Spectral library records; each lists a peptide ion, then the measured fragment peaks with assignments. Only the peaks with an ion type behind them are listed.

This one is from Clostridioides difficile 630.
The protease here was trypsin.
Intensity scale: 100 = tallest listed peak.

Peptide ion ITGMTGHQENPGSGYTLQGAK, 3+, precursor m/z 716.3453
[
(516.3134 6) y5
(530.7742 10) y11-H2O++
(539.7797 8) y11++
(617.3615 28) y6
(698.3289 8) b7
(780.4240 40) y7
(837.4464 83) y8
(906.4669 10) y9-H2O
(924.4781 74) y9
(955.4335 9) b9
(963.4897 15) y10-H2O
(981.5016 50) y10
(1051.4543 28) b10-H2O
(1052.4382 8) b10-NH3
(1060.5406 37) y11-H2O
(1069.4733 99) b10
(1078.5508 100) y11
(1174.5850 8) y12-H2O
(1192.5918 17) y12
(1303.6271 14) y13-H2O
(1321.6383 9) y13
(1914.8789 27) y19-H2O
(1932.8885 33) y19
(2016.9050 9) y20-NH3
(2033.9344 10) y20
]
Confidence: 0.99

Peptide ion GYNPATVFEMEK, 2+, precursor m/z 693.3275
[
(645.3246 1) internal-PATVFE
(683.3079 16) y5
(782.3767 8) y6
(865.4136 1) y7-H2O
(883.4252 19) y7
(936.4541 1) y8-H2O
(954.4607 8) y8
(1033.5073 7) y9-H2O
(1051.5168 100) y9
(1148.5286 3) y10-NH3
(1165.5562 17) y10
]
Confidence: 0.99

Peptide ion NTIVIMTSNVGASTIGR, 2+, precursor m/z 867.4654
[
(329.1808 3) b3
(410.2406 3) b4-H2O
(428.2509 4) b4
(446.2713 4) y4
(515.2931 3) y5-H2O
(523.3241 2) b5-H2O
(533.3049 8) y5
(604.3423 13) y6
(661.3622 42) y7
(760.4317 30) y8
(874.4738 23) y9
(961.5053 75) y10
(1062.5480 86) y11
(1175.5712 57) y12-H2O
(1193.5854 100) y12
(1306.6628 95) y13
(1405.7574 43) y14
]
Confidence: 0.99